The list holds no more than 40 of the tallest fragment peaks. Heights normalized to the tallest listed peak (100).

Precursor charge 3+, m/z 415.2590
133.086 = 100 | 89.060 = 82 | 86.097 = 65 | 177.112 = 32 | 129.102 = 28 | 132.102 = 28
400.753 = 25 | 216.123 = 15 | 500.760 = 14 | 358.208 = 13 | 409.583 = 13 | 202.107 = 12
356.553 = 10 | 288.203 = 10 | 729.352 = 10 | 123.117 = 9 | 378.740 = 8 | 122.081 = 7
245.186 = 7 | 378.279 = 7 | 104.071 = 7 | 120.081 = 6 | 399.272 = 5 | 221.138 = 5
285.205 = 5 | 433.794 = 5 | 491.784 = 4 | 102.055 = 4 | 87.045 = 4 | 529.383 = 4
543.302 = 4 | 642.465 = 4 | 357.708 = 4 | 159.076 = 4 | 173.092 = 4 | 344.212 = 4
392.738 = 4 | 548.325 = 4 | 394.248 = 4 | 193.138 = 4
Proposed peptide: KEDSGKIKLLL
Certainty: 0.60
Alternatives: something unlisted (0.40)
Neutral mass: 1242.755 Da
Ion assignments:
  132.10 y1
  245.19 y2
  491.78 b9-NH3++
  548.33 b10-NH3++
  409.58 prec-NH3+++
  86.10 imm(L/I)
  102.06 imm(E)

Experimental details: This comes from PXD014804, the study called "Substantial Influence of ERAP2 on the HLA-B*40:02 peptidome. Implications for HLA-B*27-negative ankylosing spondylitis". Sample species: Homo sapiens. Experimental condition: strain: HMy2.C1R transfected with HLA-B*40:02; material: B lymphoblastoid cells; extract: HLA class I-bound peptides (W6/32 immunoaffinity, acid elution). The peptides went into the measurement without being digested by a protease. The fragmentation method was HCD, and the measurements were made on Q Exactive.